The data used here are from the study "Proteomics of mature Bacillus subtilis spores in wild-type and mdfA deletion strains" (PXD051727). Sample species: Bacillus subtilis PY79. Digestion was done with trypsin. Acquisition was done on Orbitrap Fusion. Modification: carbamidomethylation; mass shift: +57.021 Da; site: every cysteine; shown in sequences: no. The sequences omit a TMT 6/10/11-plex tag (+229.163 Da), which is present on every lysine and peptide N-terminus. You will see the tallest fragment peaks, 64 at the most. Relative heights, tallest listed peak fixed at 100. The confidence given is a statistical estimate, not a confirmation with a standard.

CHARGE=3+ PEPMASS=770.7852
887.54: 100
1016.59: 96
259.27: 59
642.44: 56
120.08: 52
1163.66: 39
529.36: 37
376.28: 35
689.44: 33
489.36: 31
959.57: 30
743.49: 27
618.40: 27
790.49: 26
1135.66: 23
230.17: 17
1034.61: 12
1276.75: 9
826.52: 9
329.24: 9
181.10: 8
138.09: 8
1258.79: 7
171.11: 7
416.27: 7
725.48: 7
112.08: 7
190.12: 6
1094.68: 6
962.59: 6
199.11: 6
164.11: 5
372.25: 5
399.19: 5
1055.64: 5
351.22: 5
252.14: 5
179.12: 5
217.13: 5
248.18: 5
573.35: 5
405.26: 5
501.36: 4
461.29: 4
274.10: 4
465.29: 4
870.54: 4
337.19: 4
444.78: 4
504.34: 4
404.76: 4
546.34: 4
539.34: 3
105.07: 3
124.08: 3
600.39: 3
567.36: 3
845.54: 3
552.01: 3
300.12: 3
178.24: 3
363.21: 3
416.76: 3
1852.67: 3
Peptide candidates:
1. VSLITTDGFLFPTAELK (high)
Precursor error: +2.1 ppm
Protein's organism: Bacillus subtilis
Neutral mass: 2309.334 Da
Stretches of unproven order: T6-D7
Ion assignments:
887.54: 100 = y6
1016.59: 96 = b8
259.27: 59 = unassigned
642.44: 56 = b4
120.08: 52 = F immonium
1163.66: 39 = b9
529.36: 37 = b3
376.28: 35 = y1
689.44: 33 = y4
489.36: 31 = y2
959.57: 30 = b7
743.49: 27 = b5
618.40: 27 = y3
790.49: 26 = y5
1135.66: 23 = a9
230.17: 17 = whole tag
1034.61: 12 = y7
1276.75: 9 = b10
826.52: 9 = b6-H2O
329.24: 9 = b1
181.10: 8 = internal-PT-H2O
138.09: 8 = unassigned
1258.79: 7 = unassigned
171.11: 7 = internal-PT-CO
416.27: 7 = b2
725.48: 7 = b5-H2O
112.08: 7 = unassigned
190.12: 6 = unassigned
1094.68: 6 = unassigned
962.59: 6 = unassigned
199.11: 6 = internal-PT
164.11: 5 = unassigned
372.25: 5 = unassigned
399.19: 5 = internal-PTAE
1055.64: 5 = unassigned
351.22: 5 = unassigned
252.14: 5 = unassigned
179.12: 5 = unassigned
217.13: 5 = unassigned
248.18: 5 = unassigned
573.35: 5 = unassigned
405.26: 5 = unassigned
501.36: 4 = a3
461.29: 4 = unassigned
274.10: 4 = internal-TDG
465.29: 4 = unassigned
870.54: 4 = unassigned
337.19: 4 = unassigned
444.78: 4 = unassigned
504.34: 4 = unassigned
404.76: 4 = unassigned
546.34: 4 = unassigned
539.34: 3 = unassigned
105.07: 3 = unassigned
124.08: 3 = unassigned
600.39: 3 = y3-H2O
567.36: 3 = unassigned
845.54: 3 = unassigned
552.01: 3 = unassigned
300.12: 3 = unassigned
178.24: 3 = unassigned
363.21: 3 = unassigned
416.76: 3 = unassigned
1852.67: 3 = unassigned